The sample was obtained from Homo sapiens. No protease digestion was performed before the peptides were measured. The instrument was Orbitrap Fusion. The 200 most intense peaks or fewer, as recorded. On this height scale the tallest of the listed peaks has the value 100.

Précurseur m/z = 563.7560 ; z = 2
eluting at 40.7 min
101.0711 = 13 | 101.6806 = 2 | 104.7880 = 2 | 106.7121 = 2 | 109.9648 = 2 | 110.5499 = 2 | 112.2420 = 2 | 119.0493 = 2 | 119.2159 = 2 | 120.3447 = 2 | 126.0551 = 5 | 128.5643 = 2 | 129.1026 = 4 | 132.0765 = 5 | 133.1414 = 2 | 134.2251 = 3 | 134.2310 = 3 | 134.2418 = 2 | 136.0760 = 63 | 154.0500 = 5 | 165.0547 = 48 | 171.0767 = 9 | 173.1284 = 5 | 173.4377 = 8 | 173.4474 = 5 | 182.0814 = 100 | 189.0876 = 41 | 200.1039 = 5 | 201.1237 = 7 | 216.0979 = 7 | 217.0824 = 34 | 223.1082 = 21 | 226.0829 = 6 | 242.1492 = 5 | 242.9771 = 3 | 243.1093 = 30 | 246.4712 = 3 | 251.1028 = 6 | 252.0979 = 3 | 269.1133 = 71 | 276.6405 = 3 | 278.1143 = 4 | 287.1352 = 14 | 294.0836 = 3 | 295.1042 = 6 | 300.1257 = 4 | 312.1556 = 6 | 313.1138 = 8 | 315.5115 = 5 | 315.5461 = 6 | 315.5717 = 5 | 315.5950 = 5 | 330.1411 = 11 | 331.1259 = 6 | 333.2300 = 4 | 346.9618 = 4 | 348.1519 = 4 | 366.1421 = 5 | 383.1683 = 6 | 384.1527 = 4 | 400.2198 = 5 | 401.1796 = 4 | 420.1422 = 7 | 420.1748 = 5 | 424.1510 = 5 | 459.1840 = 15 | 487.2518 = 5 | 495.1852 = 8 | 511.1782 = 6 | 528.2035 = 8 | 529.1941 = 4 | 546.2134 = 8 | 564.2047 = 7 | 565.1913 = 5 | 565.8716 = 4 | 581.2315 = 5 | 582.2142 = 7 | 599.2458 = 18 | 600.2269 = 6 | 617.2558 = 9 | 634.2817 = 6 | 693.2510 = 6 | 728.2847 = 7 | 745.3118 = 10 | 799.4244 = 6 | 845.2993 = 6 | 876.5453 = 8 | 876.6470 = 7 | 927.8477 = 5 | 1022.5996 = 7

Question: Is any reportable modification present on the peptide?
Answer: No, there is none to report.

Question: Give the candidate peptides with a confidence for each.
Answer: SENQSAQLSY
Match probability: 99%

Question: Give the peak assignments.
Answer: 182.0814 (y1) | 269.1133 (y2) | 217.0824 (b2) | 331.1259 (b3) | 459.1840 (b4) | 546.2134 (b5) | 617.2558 (b6) | 745.3118 (b7) | 251.1028 (y2-H2O) | 313.1138 (b3-H2O) | 528.2035 (b5-H2O) | 529.1941 (b5-NH3) | 599.2458 (b6-H2O) | 600.2269 (b6-NH3) | 728.2847 (b7-NH3) | 189.0876 (a2) | 173.1284 (int LS-CO) | 200.1039 (int AQ) | 201.1237 (int LS) | 216.0979 (int QS) | 242.1492 (int QL) | 243.1093 (int NQ) | 287.1352 (int QSA) | 330.1411 (int NQS) | 400.2198 (int SAQL) | 401.1796 (int NQSA) | 101.0711 (Q immonium) | 136.0760 (Y immonium)